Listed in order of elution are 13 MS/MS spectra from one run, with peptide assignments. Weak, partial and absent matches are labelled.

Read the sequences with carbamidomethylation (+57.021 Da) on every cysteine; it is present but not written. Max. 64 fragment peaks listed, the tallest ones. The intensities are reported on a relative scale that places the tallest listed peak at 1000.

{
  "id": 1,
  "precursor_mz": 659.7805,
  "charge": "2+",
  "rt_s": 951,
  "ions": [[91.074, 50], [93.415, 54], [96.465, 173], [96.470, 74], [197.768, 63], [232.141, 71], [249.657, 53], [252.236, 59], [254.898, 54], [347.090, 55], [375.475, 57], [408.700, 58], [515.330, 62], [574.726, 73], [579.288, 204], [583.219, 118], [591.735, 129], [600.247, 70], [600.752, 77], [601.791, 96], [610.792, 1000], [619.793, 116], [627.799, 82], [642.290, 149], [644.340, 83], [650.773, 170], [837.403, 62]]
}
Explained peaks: -
Suggested sequence: not identified
Measured neutral mass: 1317.546 Da

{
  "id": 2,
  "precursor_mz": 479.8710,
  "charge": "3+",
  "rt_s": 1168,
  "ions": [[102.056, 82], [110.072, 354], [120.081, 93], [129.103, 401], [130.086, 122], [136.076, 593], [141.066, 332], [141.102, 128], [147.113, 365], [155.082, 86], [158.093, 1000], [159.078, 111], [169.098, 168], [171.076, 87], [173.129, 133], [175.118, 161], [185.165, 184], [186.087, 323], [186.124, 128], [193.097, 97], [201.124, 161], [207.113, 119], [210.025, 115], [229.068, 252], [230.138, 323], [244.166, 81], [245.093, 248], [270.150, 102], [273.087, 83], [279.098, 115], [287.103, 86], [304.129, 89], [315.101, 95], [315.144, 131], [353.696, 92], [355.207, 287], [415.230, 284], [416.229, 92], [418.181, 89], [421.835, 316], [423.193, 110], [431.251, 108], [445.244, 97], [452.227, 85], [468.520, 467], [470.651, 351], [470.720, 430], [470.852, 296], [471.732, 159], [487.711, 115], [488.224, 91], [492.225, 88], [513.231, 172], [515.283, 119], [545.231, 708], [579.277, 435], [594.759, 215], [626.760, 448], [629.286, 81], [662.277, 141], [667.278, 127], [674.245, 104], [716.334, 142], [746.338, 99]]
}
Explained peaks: 147.11 [y_1], 579.28 [y_5], 716.33 [y_6], 423.19 [y_7^2+], 487.71 [y_8^2+], 545.23 [y_9^2+], 626.76 [y_10^2+], 662.28 [y_11^2+], 186.09 [b_2], 129.10 [y_1-H2O], 130.09 [y_1-NH3], 515.28 [y_5-CH4SO], 513.23 [y_9-CH4SO^2+], 594.76 [y_10-CH4SO^2+], 158.09 [a_2], 102.06 [immonium E], 110.07 [immonium H], 136.08 [immonium Y]
Suggested sequence: NAYDEEHPM(ox)STK
Certainty: 99%
Chemical formula: C59H88N16O24S
Matched intensity: 44%
Measured neutral mass: 1436.591 Da
Order taken from the database: P8-T11

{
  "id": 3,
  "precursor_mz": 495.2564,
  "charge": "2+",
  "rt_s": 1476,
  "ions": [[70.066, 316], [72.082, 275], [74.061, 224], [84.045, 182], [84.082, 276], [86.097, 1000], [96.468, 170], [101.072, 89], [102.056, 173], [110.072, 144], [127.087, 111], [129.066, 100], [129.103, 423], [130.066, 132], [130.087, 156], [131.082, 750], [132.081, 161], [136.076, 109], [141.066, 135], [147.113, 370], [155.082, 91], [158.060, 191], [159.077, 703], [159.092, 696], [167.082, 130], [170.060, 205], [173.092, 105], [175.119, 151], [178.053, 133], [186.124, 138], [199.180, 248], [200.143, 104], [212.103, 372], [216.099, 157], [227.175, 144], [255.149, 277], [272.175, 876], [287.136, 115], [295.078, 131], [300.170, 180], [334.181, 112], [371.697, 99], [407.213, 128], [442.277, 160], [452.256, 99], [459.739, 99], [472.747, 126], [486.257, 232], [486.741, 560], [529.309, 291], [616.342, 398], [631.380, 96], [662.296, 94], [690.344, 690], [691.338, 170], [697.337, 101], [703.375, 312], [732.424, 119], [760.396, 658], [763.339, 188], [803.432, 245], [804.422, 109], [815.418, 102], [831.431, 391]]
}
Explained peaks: 175.12 [y_1], 272.18 [y_2], 442.28 [y_4], 529.31 [y_5], 616.34 [y_6], 703.38 [y_7], 760.40 [y_8], 831.43 [y_9], 459.74 [y_10^2+], 159.08 [b_2], 287.14 [b_4], 255.15 [y_2-NH3], 371.70 [y_8-H2O^2+], 407.21 [y_9-H2O^2+], 141.07 [b_2-H2O], 212.10 [b_3-H2O], 131.08 [a_2], 486.74 [precursor-NH3^2+], 101.07 [internal AG-CO], 129.07 [internal AG], 216.10 [internal SAG], 70.07 [immonium P], 86.10 [immonium L/I]
Suggested sequence: ASAGSSSGLPR
Certainty: 99%
Chemical formula: C39H68N14O16
Matched intensity: 51%
Measured neutral mass: 988.498 Da
Order taken from the database: G8-L9

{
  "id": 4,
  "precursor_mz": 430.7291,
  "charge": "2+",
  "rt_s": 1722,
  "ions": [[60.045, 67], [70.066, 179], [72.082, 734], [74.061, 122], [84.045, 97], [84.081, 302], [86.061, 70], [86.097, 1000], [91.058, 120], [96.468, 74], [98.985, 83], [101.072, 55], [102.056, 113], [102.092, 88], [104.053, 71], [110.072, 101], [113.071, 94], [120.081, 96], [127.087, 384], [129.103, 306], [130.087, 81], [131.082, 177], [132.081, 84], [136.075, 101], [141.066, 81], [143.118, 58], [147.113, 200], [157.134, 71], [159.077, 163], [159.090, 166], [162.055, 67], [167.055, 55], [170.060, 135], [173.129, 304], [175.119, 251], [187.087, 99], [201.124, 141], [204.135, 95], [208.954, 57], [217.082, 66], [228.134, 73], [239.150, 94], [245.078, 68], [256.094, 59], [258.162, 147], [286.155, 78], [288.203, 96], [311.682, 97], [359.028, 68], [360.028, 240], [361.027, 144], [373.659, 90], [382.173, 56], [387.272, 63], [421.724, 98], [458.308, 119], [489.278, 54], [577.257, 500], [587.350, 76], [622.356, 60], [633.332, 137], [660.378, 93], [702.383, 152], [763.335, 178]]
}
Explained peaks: 175.12 [y_1], 288.20 [y_2], 387.27 [y_3], 458.31 [y_4], 587.35 [y_5], 702.38 [y_6], 159.08 [b_2], 141.07 [b_2-H2O], 256.09 [b_3-H2O], 131.08 [a_2], 421.72 [precursor-H2O^2+], 72.08 [immonium V], 74.06 [immonium T], 84.05 [immonium E-H2O], 86.10 [immonium L/I], 102.06 [immonium E]
Suggested sequence: GTDEAVIR
Certainty: 95%
Chemical formula: C35H61N11O14
Matched intensity: 36%
Measured neutral mass: 859.444 Da
Order taken from the database: G1-T2

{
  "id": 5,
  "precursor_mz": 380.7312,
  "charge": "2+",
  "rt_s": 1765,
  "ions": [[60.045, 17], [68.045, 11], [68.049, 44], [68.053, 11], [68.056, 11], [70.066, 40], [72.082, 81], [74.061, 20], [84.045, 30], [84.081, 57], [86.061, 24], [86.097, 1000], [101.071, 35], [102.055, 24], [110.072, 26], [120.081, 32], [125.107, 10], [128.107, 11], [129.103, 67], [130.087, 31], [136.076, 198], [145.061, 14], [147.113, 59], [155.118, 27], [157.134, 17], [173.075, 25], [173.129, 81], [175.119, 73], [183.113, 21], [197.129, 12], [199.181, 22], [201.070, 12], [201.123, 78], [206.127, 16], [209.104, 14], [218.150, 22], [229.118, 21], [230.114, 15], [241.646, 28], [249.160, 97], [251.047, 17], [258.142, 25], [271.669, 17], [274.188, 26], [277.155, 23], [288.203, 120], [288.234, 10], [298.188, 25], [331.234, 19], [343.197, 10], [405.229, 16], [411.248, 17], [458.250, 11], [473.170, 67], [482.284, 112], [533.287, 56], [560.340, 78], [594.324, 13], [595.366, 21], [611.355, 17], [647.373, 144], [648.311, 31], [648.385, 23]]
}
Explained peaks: 147.11 [y_1], 218.15 [y_2], 331.23 [y_3], 560.34 [y_5], 647.37 [y_6], 201.12 [b_2], 129.10 [y_1-H2O], 130.09 [y_1-NH3], 271.67 [y_5-H2O^2+], 183.11 [b_2-H2O], 173.13 [a_2], 230.11 [internal TQ], 343.20 [internal TQL], 60.05 [immonium S], 74.06 [immonium T], 84.05 [immonium Q-NH3], 84.08 [immonium K-NH3], 86.10 [immonium L/I], 101.07 [immonium Q]
Suggested sequence: LSTQLAK
Certainty: 80%
Measured neutral mass: 759.448 Da

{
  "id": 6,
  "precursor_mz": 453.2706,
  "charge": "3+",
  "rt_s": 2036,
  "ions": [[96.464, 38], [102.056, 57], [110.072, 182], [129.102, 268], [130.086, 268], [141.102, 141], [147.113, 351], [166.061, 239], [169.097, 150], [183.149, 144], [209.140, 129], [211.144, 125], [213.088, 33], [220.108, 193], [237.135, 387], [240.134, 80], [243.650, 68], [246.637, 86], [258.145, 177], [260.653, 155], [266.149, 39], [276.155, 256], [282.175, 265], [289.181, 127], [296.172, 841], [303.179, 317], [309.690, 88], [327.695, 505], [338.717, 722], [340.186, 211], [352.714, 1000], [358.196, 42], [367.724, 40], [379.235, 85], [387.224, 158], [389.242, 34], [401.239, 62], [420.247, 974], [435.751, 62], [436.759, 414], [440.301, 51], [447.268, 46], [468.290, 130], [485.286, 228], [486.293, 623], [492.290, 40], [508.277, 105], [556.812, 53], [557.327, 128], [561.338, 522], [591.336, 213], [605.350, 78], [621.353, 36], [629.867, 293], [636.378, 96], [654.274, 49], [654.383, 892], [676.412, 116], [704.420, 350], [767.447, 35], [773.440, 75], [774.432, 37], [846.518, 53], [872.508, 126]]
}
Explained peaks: -
Suggested sequence: unknown
Measured neutral mass: 1356.790 Da

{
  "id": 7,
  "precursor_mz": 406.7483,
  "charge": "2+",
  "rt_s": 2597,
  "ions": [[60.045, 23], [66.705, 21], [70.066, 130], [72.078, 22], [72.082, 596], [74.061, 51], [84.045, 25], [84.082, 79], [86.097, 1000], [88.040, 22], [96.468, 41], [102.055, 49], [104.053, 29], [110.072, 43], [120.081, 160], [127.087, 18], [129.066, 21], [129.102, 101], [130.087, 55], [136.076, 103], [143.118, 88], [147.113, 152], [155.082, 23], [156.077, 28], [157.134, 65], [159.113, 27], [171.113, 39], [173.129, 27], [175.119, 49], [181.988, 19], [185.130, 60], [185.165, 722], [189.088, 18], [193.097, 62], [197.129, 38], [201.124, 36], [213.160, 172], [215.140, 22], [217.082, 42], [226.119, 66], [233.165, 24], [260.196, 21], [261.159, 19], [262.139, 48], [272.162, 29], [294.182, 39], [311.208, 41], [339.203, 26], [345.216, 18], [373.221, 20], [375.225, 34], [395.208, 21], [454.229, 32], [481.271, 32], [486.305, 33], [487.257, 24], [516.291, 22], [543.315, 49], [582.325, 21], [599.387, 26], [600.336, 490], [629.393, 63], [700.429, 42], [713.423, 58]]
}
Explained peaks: 147.11 [y_1], 262.14 [y_2], 375.23 [y_3], 543.32 [y_5], 272.16 [y_5^2+], 600.34 [y_6], 713.42 [y_7], 213.16 [b_2], 129.10 [y_1-H2O], 130.09 [y_1-NH3], 582.33 [y_6-H2O], 185.17 [a_2], 127.09 [internal GP-CO], 143.12 [internal IG-CO], 155.08 [internal GP], 157.13 [internal AL-CO], 171.11 [internal IG], 185.13 [internal AL], 226.12 [internal GPA], 339.20 [internal IGPA], 70.07 [immonium P], 72.08 [immonium V], 84.08 [immonium K-NH3], 86.10 [immonium L/I], 88.04 [immonium D]
Suggested sequence: VIGPALDK
Certainty: 90%
Chemical formula: C37H65N9O11
Matched intensity: 74%
Measured neutral mass: 811.482 Da
Order taken from the database: P4-A5

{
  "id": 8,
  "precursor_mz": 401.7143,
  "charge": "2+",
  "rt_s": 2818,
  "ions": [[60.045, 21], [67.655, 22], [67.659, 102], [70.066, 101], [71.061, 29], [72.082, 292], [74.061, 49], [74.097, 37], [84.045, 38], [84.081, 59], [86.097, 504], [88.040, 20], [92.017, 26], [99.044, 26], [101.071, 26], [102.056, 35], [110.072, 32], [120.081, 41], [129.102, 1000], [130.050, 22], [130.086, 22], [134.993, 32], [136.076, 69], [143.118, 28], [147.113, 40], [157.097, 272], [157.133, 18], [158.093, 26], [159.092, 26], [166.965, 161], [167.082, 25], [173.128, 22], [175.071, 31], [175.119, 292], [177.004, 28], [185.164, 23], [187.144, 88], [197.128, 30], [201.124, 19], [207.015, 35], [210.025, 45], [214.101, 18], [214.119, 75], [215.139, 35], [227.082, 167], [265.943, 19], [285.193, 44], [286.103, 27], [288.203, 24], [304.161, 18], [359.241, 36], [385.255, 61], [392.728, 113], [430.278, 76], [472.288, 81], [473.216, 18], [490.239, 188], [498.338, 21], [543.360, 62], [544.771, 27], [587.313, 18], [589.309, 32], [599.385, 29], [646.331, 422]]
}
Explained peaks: 175.12 [y_1], 304.16 [y_2], 490.24 [y_3], 589.31 [y_4], 646.33 [y_5], 157.10 [b_2], 214.12 [b_3], 158.09 [y_1-NH3], 473.22 [y_3-NH3], 129.10 [a_2], 72.08 [immonium V], 84.05 [immonium E-H2O], 102.06 [immonium E], 159.09 [immonium W]
Suggested sequence: GVGVWER
Certainty: 75%
Measured neutral mass: 801.414 Da

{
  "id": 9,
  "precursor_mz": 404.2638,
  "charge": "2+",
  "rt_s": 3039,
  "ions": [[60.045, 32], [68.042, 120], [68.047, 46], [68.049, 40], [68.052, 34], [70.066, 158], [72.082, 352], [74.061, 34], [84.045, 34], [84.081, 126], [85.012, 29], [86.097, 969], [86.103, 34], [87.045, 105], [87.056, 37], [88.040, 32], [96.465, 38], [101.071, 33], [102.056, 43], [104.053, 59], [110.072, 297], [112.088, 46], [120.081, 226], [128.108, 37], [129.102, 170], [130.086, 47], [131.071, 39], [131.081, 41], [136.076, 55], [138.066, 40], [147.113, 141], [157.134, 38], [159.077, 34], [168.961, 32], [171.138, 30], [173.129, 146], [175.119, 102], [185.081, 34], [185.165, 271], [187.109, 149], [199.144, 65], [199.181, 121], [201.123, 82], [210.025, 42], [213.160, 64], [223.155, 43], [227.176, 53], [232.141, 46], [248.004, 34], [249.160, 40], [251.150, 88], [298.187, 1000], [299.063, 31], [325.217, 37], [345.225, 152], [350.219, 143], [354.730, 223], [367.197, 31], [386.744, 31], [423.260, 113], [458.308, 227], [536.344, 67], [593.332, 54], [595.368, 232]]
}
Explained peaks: 175.12 [y_1], 232.14 [y_2], 345.23 [y_3], 458.31 [y_4], 595.37 [y_5], 298.19 [y_5^2+], 354.73 [y_6^2+], 213.16 [b_2], 350.22 [b_3], 185.17 [a_2], 199.18 [internal LL-CO], 223.16 [internal LH-CO], 227.18 [internal LL], 251.15 [internal LH], 72.08 [immonium V], 86.10 [immonium L/I], 110.07 [immonium H], 112.09 [immonium R-NH3]
Suggested sequence: VLHLLGR
Certainty: 90%
Chemical formula: C37H66N12O8
Matched intensity: 60%
Measured neutral mass: 806.513 Da
Order taken from the database: none

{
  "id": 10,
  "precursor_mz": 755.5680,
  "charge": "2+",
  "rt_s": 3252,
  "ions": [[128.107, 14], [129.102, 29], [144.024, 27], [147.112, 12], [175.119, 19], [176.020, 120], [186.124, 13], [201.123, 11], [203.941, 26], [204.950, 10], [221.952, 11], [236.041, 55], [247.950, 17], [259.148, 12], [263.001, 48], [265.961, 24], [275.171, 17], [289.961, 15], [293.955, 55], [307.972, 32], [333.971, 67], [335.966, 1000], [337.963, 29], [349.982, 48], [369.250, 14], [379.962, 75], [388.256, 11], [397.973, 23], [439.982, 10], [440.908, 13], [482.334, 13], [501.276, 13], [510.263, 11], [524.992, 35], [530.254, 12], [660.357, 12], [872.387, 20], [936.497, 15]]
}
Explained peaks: -
Suggested sequence: no confident match
Measured neutral mass: 1509.121 Da

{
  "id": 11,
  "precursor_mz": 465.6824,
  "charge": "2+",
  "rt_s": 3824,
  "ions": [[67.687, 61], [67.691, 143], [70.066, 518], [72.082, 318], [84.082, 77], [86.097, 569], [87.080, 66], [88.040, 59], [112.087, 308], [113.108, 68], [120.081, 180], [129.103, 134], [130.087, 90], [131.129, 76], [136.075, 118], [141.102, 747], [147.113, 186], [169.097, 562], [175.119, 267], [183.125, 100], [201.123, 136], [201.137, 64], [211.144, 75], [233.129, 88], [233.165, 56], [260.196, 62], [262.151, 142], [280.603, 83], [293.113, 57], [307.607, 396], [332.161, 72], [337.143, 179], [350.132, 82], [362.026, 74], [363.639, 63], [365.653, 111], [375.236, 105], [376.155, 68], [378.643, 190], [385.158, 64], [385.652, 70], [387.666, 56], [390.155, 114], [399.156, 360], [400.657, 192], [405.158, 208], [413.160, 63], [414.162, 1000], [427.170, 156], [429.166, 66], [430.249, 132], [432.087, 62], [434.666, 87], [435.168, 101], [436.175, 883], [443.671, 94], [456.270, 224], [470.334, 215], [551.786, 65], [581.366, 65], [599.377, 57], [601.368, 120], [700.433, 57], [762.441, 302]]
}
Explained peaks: -
Suggested sequence: no reliable match
Measured neutral mass: 929.350 Da

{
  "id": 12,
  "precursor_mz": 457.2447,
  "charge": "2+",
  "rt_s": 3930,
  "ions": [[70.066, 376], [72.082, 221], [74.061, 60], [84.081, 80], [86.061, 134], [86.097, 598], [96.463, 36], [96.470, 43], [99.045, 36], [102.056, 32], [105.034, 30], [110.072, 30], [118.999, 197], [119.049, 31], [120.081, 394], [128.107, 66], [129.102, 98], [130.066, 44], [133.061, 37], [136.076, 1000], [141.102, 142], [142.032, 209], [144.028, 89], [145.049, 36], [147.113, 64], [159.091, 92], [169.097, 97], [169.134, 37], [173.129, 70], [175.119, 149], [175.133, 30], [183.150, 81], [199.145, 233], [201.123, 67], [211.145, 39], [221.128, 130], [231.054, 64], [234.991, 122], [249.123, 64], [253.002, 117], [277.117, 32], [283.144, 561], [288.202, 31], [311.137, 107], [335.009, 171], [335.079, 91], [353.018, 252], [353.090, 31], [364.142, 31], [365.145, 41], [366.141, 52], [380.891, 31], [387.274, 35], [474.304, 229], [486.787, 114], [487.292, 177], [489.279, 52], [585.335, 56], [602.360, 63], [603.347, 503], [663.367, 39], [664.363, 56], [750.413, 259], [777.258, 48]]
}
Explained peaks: 175.12 [y_1], 288.20 [y_2], 387.27 [y_3], 474.30 [y_4], 603.35 [y_5], 750.41 [y_6], 311.14 [b_2], 585.34 [y_5-H2O], 283.14 [a_2], 249.12 [internal FE-CO], 277.12 [internal FE], 72.08 [immonium V], 86.10 [immonium L/I], 102.06 [immonium E], 120.08 [immonium F], 136.08 [immonium Y]
Suggested sequence: YFESVLR
Certainty: 95%
Chemical formula: C43H64N10O12
Matched intensity: 50%
Measured neutral mass: 912.475 Da
Order taken from the database: none

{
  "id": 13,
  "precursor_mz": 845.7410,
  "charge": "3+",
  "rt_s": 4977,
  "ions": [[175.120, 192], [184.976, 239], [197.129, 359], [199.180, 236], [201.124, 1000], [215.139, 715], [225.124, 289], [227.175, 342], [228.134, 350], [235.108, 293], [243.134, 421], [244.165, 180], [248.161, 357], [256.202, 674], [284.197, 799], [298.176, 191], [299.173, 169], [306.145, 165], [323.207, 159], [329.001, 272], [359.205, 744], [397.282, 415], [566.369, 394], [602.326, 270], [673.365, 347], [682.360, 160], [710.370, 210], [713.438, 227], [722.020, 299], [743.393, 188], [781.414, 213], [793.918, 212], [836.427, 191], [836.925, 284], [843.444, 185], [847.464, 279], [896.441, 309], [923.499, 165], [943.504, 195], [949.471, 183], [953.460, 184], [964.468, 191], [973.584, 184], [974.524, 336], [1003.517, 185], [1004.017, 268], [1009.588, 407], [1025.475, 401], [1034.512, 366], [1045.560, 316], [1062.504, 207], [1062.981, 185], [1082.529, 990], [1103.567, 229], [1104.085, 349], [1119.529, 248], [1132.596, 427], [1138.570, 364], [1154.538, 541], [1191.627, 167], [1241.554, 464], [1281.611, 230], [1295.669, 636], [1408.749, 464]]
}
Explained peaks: 248.16 [y_2], 710.37 [y_6], 781.41 [y_7], 896.44 [y_8], 1025.48 [y_9], 1154.54 [y_10], 1241.55 [y_11], 1082.53 [y_19^2+], 722.02 [y_19^3+], 243.13 [b_2], 225.12 [b_2-H2O], 682.36 [b_12-H2O^2+], 215.14 [a_2]
Suggested sequence: EIEPPFKPDIQSEEDASLFDTK
Certainty: 90%
Chemical formula: C113H171N25O41
Matched intensity: 25%
Measured neutral mass: 2534.201 Da
Order taken from the database: E1-I2, P4-Q11, S17-D20, T21-K22

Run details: The study covers Caenorhabditis briggsae and Pristionchus pacificus. Conditions of this sample: material: whole animals (gravid adults); genotype: wild type; treatment: IgG control (rabbit IgG); time: adult; extract: immunoprecipitation. Protease for the digest: trypsin. Fragmentation: HCD; instrument: Q Exactive Plus.